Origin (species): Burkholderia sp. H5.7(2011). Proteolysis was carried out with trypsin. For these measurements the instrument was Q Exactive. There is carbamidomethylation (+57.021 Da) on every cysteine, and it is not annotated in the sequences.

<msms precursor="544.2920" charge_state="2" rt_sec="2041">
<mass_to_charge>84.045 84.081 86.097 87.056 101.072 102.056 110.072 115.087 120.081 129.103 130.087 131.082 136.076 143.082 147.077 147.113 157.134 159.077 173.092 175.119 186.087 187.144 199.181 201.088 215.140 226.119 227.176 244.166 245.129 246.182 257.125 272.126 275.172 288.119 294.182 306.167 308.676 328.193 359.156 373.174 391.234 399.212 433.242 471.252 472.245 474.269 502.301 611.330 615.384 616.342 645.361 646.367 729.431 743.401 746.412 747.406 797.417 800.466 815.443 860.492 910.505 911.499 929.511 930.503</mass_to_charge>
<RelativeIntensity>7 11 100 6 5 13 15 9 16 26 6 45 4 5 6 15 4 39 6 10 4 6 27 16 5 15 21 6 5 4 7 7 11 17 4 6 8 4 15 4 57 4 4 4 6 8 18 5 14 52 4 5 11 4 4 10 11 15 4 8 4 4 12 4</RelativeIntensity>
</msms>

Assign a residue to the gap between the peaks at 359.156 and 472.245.
The gap comes to 113.089. The residue that fits is leucine or isoleucine (L/I), residue mass 113.084.

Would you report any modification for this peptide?
Nope.

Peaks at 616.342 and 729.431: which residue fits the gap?
The spacing comes out at 113.089. That corresponds to leucine or isoleucine (L/I), residue mass 113.084.

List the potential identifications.
SAEALPQPFK (firm, 99%)

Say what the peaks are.
ion	m/z
imm(L/I)	86.097
y3	391.234
y5	616.342
a2	131.082
b2	159.077
y1-H2O	129.103
b3	288.119
int AE	201.088
imm(F)	120.081
b4	359.156
y1	147.113
y7	800.466
int PQ	226.119
imm(E)	102.056
y8	929.511
imm(K-NH3)	84.081
y6	729.431
y5^2	308.676
int AEA	272.126
imm(E-H2O)	84.045
int AE-CO	173.092
y1-NH3	130.087
b5	472.245
int PF	245.129
imm(Q)	101.072
y8-H2O	911.499
y2	294.182